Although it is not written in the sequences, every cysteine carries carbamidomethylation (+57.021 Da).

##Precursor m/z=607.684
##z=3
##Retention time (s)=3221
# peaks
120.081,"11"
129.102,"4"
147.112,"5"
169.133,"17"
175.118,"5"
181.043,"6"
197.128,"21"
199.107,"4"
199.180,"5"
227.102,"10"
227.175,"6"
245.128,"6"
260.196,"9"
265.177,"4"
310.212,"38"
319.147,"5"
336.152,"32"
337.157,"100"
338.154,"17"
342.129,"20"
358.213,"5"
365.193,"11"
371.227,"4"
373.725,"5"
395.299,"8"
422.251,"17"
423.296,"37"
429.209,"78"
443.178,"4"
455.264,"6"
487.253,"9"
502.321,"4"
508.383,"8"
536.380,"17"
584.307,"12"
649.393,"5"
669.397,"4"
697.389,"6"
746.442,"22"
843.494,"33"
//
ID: PVILLPEDTPPFLELK (confidence 99%)
Elemental formula: C88H141N17O24
Monoisotopic mass: 1820.0335 Da
Share of listed intensity explained: 53%
Ions assigned: imm. F 120.08, y1-H2O 129.10, y1 147.11, a2 169.13, b2 197.13, y2 260.20, b3 310.21, internal PED 342.13, internal PFL 358.21, y3-H2O 371.23, y6^2 373.73, a4 395.30, y7^2 422.25, b4 423.30, internal PEDT 443.18, internal PPFL 455.26, internal PFLE 487.25, y4 502.32, a5 508.38, b5 536.38, internal PPFLE 584.31, y5 649.39, internal PPFLEL 697.39, y6 746.44, y7 843.49

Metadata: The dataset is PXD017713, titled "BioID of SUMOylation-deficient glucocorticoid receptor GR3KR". The origin of the sample is Homo sapiens. BioID proximity labelling was used to assess how SUMOylation of the glucocorticoid receptor affects its protein-protein interactions. HEK293 Flp-In T-REx cells expressing a BirA*-fused SUMOylation-deficient GR mutant (K277,293,703R) were treated with dexamethasone or ethanol vehicle together with biotin, in triplicate. Recorded for this sample: strain: Flp-In 293 T-REx; material: cells; genotype: BirA*-GR3KR SUMOylation-deficient glucocorticoid receptor (K277,293,703R), tetracycline-inducible; treatment: dexamethasone; time: 6 h; extract: Strep-Tactin biotin pull-down. The enzyme used for digestion was trypsin. Recorded with HCD fragmentation (instrument: LTQ Orbitrap Elite).